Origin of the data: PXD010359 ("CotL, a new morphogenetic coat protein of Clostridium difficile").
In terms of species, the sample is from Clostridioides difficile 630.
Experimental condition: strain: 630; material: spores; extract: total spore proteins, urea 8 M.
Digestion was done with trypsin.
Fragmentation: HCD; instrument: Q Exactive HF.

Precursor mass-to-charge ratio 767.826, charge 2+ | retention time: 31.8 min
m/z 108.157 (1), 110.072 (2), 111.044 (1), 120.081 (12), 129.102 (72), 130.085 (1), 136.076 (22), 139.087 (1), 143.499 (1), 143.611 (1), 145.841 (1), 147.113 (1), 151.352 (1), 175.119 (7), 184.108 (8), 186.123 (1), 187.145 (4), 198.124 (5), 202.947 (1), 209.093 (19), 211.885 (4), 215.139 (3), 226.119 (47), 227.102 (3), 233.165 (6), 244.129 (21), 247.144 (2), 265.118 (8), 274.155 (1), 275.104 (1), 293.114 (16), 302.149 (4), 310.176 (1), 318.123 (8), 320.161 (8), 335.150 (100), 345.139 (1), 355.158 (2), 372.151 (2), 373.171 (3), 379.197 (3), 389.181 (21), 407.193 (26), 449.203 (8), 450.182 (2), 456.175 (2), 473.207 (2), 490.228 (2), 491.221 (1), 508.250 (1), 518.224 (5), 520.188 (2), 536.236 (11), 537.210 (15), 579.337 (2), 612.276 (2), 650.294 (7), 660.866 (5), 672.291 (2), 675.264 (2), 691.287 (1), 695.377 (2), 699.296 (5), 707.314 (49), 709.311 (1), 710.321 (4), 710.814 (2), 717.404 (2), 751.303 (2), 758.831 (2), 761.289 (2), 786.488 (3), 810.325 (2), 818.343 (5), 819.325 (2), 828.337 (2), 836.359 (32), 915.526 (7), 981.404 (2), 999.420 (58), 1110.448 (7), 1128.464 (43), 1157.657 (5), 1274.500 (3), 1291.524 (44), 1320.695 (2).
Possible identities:
* DKYEYEGISDC[+57.0215]R [0.99]
Modified residues: carbamidomethylation on C11; Molecular formula: C64H95N17O25S; Calculated mass: 1533.6406 Da; Matched intensity: 72%; From protein: Ion-translocating oxidoreductase complex subunit B (rnfB, Q18B01); Organism: Clostridioides difficile; Observed mass: 1533.637 Da; Stretches of unproven order: none
Ions assigned: 136.076 is Imm-Y; 175.119 is y1; 226.119 is b2-H2O; 227.102 is b2-NH3; 244.129 is b2; 265.118 is int. YE-CO; 275.104 is int. YE-H2O; 293.114 is int. YE; 318.123 is y2-NH3; 335.150 is y2; 373.171 is int. GISD; 379.197 is a3; 389.181 is b3-H2O; 407.193 is b3; 450.182 is y3; 456.175 is int. YEY; 518.224 is b4-H2O; 520.188 is y4-NH3; 536.236 is b4; 537.210 is y4; 650.294 is y5; 699.296 is b5; 707.314 is y6; 710.321 is y11^2; 758.831 is p-H2O^2; 810.325 is b6-H2O; 818.343 is y7-H2O; 819.325 is y7-NH3; 828.337 is b6; 836.359 is y7; 999.420 is y8; 1110.448 is y9-H2O; 1128.464 is y9; 1274.500 is y10-NH3; 1291.524 is y10